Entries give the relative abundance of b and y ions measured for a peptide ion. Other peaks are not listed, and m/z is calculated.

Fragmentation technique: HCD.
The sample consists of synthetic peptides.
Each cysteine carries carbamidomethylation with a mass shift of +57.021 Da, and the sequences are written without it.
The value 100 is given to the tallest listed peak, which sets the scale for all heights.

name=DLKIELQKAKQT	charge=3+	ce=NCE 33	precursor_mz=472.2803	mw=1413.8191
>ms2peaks
120.066(64%) [y1]
229.118(23%) [b2]
248.124(25%) [y2]
288.179(9%) [y5^2]
300.174(2%) [b5^2]
352.208(2%) [y6^2]
356.716(4%) [b6^2]
357.213(16%) [b3]
376.219(20%) [y3]
408.751(21%) [y7^2]
447.256(41%) [y4]
473.272(14%) [y8^2]
520.311(4%) [b9^2]
529.814(63%) [y9^2]
575.351(68%) [y5]
584.358(23%) [b10^2]
593.861(100%) [y10^2]
599.340(68%) [b5]
648.388(7%) [b11^2]
650.403(4%) [y11^2]
703.410(12%) [y6]
712.424(22%) [b6]
816.494(12%) [y7]
840.483(5%) [b7]
945.536(14%) [y8]
1039.615(2%) [b9]
1058.620(4%) [y9]

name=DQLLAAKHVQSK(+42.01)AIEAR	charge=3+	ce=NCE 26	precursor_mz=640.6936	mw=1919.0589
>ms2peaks
175.119(2%) [y1]
244.093(56%) [b2]
246.156(11%) [y2]
357.177(30%) [b3]
375.199(2%) [y3]
408.732(2%) [y7^2]
439.248(3%) [b8^2]
470.261(9%) [b4]
472.762(2%) [y8^2]
488.283(2%) [y4]
488.782(2%) [b9^2]
522.296(3%) [y9^2]
541.298(2%) [b5]
552.812(9%) [b10^2]
559.320(9%) [y5]
590.825(14%) [y10^2]
654.873(9%) [y11^2]
690.391(28%) [y12^2]
716.899(3%) [b13^2]
725.910(84%) [y13^2]
729.425(2%) [y6]
782.452(100%) [y14^2]
816.457(13%) [y7]
837.962(11%) [b15^2]
838.994(77%) [y15^2]
944.516(8%) [y8]
976.557(2%) [b9]
1043.584(2%) [y9]
1180.643(7%) [y10]

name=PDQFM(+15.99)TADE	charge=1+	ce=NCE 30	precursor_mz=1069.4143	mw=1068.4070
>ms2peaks
213.087(17%) [b2]
263.087(7%) [y2]
334.124(3%) [y3]
341.146(100%) [b3]
488.214(47%) [b4]
582.208(14%) [y5]
635.249(31%) [b5]
729.276(4%) [y6]
736.297(7%) [b6]
807.334(11%) [b7]
922.361(16%) [b8]